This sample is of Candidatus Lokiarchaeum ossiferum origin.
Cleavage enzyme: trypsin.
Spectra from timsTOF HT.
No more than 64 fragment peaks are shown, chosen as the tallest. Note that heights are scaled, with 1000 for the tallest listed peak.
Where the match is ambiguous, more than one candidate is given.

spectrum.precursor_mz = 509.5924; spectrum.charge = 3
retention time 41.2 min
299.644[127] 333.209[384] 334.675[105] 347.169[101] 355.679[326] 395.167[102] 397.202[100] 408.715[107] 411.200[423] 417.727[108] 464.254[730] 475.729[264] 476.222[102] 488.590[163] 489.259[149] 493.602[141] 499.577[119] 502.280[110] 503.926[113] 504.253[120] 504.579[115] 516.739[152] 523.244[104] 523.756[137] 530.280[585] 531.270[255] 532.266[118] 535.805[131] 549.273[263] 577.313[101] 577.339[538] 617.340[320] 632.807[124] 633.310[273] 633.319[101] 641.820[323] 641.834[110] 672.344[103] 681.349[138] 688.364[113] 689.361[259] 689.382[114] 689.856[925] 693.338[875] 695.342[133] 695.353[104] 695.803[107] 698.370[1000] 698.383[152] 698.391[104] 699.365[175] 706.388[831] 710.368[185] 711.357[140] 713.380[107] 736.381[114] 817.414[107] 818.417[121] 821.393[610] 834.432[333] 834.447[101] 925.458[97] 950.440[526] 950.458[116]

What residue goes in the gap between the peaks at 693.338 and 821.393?
The peaks are 128.055 apart, matching glutamine (Q) with residue mass 128.059.

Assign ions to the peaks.
333.209 y3 +SVK
464.254 y4 +M
577.339 y5 +L
706.388 y6 +E
834.432 y7 +Q
417.727 y7(2+)
641.820 y10(2+) +REY
698.370 y11(2+) +L
530.280 b4
693.338 b5 +Y
347.169 b5(2+)
821.393 b6 +Q
411.200 b6(2+)
950.440 b7 +E
475.729 b7(2+)
532.266 b8(2+) +L
688.364 y6-18
689.361 y6-17
817.414 y7-17
408.715 y7-18(2+)
633.310 y10-17(2+)
689.856 y11-17(2+)
523.756 b8-17(2+)
502.280 a4
503.926 precursor-17(3+)

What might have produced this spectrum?
- MLREYQELMSVK	0.99

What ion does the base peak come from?
Ion y11(2+) is the peak at m/z 698.370: the last 11 residues (LREYQELMSVK), charge 2+.

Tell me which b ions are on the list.
b4, b5, b6, b7 and b8.